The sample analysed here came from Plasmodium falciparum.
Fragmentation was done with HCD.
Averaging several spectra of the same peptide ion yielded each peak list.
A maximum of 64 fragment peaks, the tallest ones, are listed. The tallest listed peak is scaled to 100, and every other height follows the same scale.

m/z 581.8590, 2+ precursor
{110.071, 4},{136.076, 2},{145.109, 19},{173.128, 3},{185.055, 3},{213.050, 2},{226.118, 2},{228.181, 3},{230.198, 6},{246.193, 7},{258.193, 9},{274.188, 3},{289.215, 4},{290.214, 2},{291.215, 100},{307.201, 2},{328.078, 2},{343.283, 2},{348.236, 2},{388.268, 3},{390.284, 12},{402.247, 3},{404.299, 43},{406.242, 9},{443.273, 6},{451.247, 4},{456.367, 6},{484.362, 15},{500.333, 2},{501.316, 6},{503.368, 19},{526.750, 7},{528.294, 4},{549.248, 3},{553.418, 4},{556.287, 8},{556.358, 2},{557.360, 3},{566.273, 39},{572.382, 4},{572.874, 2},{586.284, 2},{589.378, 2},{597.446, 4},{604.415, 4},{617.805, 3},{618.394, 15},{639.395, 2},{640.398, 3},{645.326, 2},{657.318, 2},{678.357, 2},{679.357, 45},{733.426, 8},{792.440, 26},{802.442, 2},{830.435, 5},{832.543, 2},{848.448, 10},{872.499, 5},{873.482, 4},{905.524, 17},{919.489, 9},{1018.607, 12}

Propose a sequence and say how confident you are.
[iTRAQ4plex]-LIILC[Carbamidomethyl]DK[iTRAQ4plex]
Est. probability: 99%

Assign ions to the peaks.
* 291.215 = y1
* 679.357 = y4
* 566.273 = y3
* 792.440 = y5
* 145.109 = whole tag
* 905.524 = y6
* 484.362 = b3
* 258.193 = b1
* 406.242 = y2
* 456.367 = a3
* 230.198 = a1
* 872.499 = b6
* 597.446 = b4
* 274.188 = y1-NH3
* 549.248 = y3-NH3
* 343.283 = a2

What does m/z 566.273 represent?
m/z 566.273 is assigned as y3, that is, the last 3 residues (CDK), charge 1+.

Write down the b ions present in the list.
b1, b3, b4 and b6.